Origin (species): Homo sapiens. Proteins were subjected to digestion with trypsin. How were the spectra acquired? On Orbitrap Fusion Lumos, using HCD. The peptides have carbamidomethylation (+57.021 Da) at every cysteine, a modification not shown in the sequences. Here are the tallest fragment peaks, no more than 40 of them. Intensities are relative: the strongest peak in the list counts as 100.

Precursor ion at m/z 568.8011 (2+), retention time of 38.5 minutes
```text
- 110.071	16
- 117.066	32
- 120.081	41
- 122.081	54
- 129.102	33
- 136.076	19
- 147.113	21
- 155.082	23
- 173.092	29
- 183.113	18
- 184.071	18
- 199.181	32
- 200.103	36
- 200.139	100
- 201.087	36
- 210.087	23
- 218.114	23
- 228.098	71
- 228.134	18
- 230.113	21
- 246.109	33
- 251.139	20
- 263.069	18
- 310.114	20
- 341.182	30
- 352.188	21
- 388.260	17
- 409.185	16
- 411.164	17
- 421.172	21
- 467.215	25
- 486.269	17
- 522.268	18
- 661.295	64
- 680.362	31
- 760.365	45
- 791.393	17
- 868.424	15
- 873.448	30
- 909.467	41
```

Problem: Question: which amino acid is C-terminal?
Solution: Lysine (K).

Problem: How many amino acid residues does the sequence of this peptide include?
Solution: Length: 9 residues.

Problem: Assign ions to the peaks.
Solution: 200.139 = a2 | 909.467 = y7 | 129.102 = y1-H2O | 680.362 = y5 | 147.113 = y1 | 421.172 = internal QYE | 136.076 = imm Y | 228.134 = b2 | 791.393 = y6-NH3 | 388.260 = y3

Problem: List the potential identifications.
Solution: NLTQYEQLK [99%]

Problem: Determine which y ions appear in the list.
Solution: y1, y3, y5 and y7.

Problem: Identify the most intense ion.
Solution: The m/z 200.139 peak is a2, meaning the first 2 residues (NL), charge 1+, minus CO.

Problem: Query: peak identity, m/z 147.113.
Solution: m/z 147.113 is y1: the last residue (K), charge 1+.

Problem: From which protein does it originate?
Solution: mRNA-decapping enzyme 1B (DCP1B, Q8IZD4), residues 129 to 137.